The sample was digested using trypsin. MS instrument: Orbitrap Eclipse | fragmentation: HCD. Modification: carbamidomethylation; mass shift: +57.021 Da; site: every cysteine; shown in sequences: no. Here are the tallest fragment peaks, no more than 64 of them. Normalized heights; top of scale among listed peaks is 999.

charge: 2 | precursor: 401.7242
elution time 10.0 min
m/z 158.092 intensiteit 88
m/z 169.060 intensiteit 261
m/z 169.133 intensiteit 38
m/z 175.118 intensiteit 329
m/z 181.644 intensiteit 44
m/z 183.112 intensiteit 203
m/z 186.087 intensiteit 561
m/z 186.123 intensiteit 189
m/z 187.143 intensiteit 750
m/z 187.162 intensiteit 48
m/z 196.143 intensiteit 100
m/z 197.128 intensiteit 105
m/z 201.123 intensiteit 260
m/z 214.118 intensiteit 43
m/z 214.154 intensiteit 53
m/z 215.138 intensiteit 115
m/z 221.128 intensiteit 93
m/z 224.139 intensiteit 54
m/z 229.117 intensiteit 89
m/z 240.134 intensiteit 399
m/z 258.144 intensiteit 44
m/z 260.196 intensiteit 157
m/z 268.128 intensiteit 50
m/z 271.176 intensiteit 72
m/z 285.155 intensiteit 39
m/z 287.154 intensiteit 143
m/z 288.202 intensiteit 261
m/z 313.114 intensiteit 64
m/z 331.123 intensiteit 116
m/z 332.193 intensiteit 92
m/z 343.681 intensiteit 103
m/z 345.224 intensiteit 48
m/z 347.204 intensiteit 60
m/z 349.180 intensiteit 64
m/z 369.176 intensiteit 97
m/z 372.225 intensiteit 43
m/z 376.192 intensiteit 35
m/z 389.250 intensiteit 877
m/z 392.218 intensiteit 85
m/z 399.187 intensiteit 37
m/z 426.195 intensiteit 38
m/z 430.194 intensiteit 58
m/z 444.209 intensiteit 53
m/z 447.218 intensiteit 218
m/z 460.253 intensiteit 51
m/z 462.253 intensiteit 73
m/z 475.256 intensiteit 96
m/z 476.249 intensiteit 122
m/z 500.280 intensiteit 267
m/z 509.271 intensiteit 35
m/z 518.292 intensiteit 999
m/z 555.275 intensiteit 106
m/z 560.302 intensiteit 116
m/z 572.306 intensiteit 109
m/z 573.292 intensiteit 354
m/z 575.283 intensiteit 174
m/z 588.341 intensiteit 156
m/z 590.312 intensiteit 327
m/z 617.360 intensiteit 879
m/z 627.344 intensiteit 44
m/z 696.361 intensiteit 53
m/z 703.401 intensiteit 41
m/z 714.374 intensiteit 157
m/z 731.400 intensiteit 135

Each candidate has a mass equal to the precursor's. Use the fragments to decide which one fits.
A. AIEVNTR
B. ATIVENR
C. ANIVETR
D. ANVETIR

ANVETIR (D). b and y ions matched to peaks: 2 for A, 2 for B, 4 for C and 8 for D.

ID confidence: 99%
Assignments: 158.092 = a2 | 169.060 = b2-NH3 | 175.118 = y1 | 186.087 = b2 | 186.123 = internal NV-CO | 187.143 = internal TI-CO | 197.128 = internal TI-H2O | 201.123 = internal VE-CO | 214.118 = internal NV | 215.138 = internal TI | 229.117 = internal VE | 268.128 = b3-NH3 | 271.176 = y2-NH3 | 285.155 = b3 | 288.202 = y2 | 372.225 = y3-NH3 | 389.250 = y3 | 444.209 = internal NVET | 500.280 = y4-H2O | 518.292 = y4 | 617.360 = y5 | 714.374 = y6-NH3 | 731.400 = y6